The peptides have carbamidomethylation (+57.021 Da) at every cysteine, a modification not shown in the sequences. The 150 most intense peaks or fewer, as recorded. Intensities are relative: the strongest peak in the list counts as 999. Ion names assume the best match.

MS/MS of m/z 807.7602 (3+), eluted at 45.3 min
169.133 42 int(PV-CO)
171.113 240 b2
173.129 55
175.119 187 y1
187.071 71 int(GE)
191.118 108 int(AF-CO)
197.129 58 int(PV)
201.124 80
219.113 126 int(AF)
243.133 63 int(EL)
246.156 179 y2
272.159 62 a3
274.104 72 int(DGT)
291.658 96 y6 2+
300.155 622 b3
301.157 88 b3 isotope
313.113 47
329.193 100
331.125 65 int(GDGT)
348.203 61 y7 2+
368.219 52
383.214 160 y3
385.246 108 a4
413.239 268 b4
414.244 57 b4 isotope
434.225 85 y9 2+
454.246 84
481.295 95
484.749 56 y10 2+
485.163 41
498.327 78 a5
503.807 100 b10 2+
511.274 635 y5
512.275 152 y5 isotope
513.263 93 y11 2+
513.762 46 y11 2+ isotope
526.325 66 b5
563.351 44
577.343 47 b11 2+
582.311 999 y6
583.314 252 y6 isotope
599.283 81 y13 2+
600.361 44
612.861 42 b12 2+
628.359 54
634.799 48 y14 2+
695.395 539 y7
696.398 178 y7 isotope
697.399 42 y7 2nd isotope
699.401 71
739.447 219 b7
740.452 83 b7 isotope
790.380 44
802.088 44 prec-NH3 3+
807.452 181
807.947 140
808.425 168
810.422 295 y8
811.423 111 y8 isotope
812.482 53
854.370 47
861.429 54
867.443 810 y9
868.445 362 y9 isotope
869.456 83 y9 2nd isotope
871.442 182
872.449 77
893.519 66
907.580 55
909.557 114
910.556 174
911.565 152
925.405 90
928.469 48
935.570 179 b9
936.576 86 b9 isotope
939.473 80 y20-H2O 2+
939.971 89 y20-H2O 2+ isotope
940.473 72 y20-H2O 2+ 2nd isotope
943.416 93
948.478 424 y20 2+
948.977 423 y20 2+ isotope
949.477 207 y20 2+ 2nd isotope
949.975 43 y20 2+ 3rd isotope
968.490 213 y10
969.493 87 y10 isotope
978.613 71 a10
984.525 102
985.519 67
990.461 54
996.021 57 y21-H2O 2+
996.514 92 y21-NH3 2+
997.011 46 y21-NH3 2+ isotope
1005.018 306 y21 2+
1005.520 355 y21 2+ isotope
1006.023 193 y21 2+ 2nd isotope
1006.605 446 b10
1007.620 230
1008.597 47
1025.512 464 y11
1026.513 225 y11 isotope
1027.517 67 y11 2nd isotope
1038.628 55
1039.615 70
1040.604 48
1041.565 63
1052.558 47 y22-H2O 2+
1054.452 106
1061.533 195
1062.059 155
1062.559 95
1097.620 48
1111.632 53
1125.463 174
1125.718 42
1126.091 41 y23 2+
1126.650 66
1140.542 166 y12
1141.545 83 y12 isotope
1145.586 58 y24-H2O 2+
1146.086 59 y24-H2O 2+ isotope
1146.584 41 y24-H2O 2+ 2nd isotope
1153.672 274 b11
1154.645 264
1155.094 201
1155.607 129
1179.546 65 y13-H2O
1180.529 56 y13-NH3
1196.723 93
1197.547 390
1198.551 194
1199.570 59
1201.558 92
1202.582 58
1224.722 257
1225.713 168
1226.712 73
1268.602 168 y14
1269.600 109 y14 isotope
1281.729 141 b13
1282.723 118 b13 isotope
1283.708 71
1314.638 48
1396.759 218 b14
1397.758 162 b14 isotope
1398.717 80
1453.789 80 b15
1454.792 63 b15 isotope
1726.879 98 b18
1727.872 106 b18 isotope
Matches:
1. LGELLGRPVAFAGDGTGDIAGAHAR (99%)
Modifications: none
Elemental formula: C105H169N33O33
Precursor error: +1.1 ppm
Intensity explained: 70%
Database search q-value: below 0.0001
Measured neutral mass: 2420.259 Da
Order not fixed by the main ion series: L1-G2, G6-R7, P8-V9, G21-A22

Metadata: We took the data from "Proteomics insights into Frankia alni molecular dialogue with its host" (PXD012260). Organism(s): Frankia alni ACN14a. Recorded for this sample: strain: ACN14a. The digesting enzyme was trypsin. The mass spectrometer was Q Exactive.